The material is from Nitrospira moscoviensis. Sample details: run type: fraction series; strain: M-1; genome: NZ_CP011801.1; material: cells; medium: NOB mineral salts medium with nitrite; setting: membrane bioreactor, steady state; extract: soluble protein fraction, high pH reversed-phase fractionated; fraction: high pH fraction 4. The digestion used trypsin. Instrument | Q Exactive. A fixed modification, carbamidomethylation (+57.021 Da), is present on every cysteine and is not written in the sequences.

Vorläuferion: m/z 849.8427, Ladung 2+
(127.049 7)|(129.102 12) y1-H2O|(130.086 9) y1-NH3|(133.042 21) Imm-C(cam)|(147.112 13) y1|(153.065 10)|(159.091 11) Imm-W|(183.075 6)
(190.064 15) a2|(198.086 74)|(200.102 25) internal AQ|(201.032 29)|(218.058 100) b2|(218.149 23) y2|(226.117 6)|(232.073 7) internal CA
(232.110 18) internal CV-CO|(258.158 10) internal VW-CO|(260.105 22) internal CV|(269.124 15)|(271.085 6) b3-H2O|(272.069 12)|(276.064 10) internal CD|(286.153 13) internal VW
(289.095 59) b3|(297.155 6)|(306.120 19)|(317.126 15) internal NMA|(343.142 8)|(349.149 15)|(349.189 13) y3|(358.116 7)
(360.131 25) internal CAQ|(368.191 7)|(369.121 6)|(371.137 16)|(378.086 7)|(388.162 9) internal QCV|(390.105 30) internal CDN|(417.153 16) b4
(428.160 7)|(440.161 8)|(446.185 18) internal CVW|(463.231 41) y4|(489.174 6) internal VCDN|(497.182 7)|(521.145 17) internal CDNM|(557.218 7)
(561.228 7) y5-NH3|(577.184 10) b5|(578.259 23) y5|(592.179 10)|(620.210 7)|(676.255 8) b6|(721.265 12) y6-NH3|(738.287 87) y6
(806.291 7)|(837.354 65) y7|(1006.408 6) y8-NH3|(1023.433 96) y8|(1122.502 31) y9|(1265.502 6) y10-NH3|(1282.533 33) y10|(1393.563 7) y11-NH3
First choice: GCAQCVWVCDNMAK
Chance of being right: 0.99
Theoretical neutral mass: 1697.6782 Da
Error: -4.3 ppm
Explained intensity: 76%
From protein: 2-oxoglutarate:ferredoxin oxidoreductase, epsilon subunit (forE, A0A0K2G817)
Protein positions: 56-69
Protein's organism: Nitrospira moscoviensis
Observed mass: 1697.671 Da